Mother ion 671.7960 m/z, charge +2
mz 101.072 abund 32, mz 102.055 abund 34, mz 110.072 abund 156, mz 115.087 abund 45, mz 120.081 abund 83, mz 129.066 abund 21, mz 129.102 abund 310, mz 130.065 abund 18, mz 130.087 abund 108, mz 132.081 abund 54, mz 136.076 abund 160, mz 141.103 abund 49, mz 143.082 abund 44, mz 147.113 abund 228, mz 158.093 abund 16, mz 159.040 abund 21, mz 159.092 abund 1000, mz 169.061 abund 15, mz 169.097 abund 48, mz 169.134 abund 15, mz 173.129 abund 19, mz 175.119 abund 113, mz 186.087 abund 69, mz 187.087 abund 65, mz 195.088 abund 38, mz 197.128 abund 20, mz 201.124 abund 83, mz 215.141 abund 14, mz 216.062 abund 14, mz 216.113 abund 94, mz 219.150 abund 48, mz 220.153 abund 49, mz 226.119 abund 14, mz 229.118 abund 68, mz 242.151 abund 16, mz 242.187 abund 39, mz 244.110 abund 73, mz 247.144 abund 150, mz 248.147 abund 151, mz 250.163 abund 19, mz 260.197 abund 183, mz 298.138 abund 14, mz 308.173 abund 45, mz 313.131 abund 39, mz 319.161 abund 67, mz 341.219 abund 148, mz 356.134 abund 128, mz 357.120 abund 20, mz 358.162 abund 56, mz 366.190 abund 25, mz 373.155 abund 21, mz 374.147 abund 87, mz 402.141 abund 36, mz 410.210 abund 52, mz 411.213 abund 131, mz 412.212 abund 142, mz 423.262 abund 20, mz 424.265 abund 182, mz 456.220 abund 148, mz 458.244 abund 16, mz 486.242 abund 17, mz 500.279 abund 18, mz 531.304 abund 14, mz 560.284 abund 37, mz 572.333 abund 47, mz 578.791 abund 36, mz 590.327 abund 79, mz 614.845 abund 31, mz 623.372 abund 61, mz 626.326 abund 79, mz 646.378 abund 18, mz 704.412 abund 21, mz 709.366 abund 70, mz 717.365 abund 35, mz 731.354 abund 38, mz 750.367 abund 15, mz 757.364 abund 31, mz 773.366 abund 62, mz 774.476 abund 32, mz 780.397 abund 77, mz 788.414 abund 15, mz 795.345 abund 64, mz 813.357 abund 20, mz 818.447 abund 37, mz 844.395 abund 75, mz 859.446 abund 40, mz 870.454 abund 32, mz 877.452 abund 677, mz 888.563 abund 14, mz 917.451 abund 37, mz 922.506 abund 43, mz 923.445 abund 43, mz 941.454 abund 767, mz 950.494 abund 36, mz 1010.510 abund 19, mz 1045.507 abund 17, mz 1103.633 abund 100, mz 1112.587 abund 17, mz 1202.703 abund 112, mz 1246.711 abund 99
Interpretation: [+43.0058]-DGWPAM[+15.9949]GIHGDK
Confidence: 0.80
Other possibilities: none of these - 0.20
Annotated peaks:
- 147.113: y1+
- 319.161: y3+
- 456.220: y4+
- 626.326: y6+
- 773.366: y7+
- 844.395: y8+
- 941.454: y9+
- 159.040: b1+
- 216.062: b2+
- 402.141: b3+
- 129.102: y1-H2O+
- 130.087: y1-NH3+
- 709.366: y7-CH4SO+
- 780.397: y8-CH4SO+
- 877.452: y9-CH4SO+
- 923.445: y9-H2O+
- 374.147: a3+
- 308.173: int. GIH
- 373.155: int. PAM[+15.9949]G
- 486.242: int. PAM[+15.9949]GI
- 110.072: imm. H
- 159.092: imm. W

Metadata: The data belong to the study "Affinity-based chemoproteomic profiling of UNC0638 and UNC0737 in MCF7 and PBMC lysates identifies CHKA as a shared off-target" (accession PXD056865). Taxonomy: Homo sapiens. The sample: strain: MCF7; material: whole cell lysate; extract: affinity pull-down on immobilised UNC0965 (biotinylated UNC0638). Proteolysis: trypsin. Instrument used: Q Exactive. Fragments with a clear isotope pattern were recalculated as singly charged ions.